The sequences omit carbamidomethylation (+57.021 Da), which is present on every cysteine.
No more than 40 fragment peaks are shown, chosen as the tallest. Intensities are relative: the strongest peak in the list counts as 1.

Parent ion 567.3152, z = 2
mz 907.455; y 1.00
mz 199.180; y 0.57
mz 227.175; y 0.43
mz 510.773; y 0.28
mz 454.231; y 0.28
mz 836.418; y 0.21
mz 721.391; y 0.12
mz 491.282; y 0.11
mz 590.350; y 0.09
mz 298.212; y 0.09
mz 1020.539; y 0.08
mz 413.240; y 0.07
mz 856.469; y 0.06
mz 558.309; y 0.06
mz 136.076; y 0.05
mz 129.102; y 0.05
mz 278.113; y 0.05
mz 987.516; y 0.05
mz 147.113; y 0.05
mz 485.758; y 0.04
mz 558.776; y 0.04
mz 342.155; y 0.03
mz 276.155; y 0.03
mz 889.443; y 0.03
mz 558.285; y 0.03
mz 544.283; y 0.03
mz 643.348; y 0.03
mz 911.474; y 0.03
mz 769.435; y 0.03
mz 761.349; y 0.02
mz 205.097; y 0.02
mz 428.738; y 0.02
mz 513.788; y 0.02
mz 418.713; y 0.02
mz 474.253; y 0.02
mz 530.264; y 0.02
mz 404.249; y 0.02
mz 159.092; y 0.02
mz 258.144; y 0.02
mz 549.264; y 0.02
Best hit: LLADMVSKEK (almost certain, 99%)
Modified residues: none
Molecular formula: C49H88N12O16S
Error: -0.3 ppm
Matched intensity: 88%
Bonds covered: 9 of 9
Neutral mass: 1132.616 Da
Stretches of unproven order: none
Annotation: 147.113 y1, 276.155 y2, 404.249 y3, 491.282 y4, 590.350 y5, 721.391 y6, 836.418 y7, 418.713 y7(2+), 907.455 y8, 454.231 y8(2+), 1020.539 y9, 510.773 y9(2+), 227.175 b2, 298.212 b3, 413.240 b4, 544.283 b5, 643.348 b6, 987.516 b9, 129.102 y1-H2O, 258.144 y2-H2O, 474.253 y4-NH3, 889.443 y8-H2O, 199.180 a2, 558.309 parent-H2O(2+)

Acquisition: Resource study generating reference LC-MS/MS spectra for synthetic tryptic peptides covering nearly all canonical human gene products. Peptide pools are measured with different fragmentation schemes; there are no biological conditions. Recorded for this sample: run type: standard. Fragmentation used: HCD. The peptides are synthetic standards.